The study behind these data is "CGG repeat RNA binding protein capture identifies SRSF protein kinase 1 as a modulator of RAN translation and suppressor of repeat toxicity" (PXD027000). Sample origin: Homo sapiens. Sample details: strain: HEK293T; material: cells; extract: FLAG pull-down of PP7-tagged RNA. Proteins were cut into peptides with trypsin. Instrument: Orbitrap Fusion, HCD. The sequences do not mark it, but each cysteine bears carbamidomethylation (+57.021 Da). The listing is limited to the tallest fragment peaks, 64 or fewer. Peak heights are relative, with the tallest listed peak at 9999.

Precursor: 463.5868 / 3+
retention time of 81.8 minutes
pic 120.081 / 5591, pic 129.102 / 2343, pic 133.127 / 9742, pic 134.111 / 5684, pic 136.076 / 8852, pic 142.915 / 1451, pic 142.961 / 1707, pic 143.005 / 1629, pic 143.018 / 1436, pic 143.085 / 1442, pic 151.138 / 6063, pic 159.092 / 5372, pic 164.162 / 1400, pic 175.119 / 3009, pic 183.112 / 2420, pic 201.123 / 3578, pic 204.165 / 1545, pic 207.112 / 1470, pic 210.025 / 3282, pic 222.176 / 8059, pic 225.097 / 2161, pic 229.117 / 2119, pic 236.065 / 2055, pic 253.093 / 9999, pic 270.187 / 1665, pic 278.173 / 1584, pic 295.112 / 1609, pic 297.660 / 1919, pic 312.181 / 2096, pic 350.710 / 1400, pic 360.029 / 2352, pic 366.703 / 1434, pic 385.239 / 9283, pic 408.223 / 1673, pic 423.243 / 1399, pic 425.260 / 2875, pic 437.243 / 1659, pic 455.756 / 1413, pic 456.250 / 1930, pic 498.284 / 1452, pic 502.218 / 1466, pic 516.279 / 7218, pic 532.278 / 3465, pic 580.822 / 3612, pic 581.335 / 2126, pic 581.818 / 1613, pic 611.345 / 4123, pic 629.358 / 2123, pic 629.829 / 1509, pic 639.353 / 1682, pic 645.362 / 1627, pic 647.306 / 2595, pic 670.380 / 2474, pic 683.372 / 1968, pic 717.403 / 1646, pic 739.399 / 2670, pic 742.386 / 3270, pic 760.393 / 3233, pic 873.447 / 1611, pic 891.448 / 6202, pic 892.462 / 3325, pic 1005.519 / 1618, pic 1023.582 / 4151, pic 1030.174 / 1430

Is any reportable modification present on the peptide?
Yes, namely a SILAC label on K4 and a SILAC label on K11.

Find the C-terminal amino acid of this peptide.
Lysine, symbol K.

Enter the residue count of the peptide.
A total of 11 residues.

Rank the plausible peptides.
LDHK(+4)FDLMYAK(+4)
Estimated confidence: 99%
Also possible: nothing close

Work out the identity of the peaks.
120.081 -> F immonium, 133.127 -> y1-18, 134.111 -> y1-17, 136.076 -> Y immonium, 151.138 -> y1, 201.123 -> a2, 204.165 -> y2-18, 222.176 -> y2, 225.097 -> internal DH-28, 229.117 -> b2, 253.093 -> internal DH, 270.187 -> internal HK(+4), 295.112 -> internal MY, 385.239 -> y3, 437.243 -> b7(2+), 516.279 -> y4, 532.278 -> internal DHK(+4)F, 580.822 -> y9(2+), 629.358 -> y5, 629.829 -> y10-17(2+), 645.362 -> b5, 742.386 -> b6-18, 760.393 -> b6, 873.447 -> y7-18, 891.448 -> y7, 1023.582 -> y8

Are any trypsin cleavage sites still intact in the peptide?
Zero.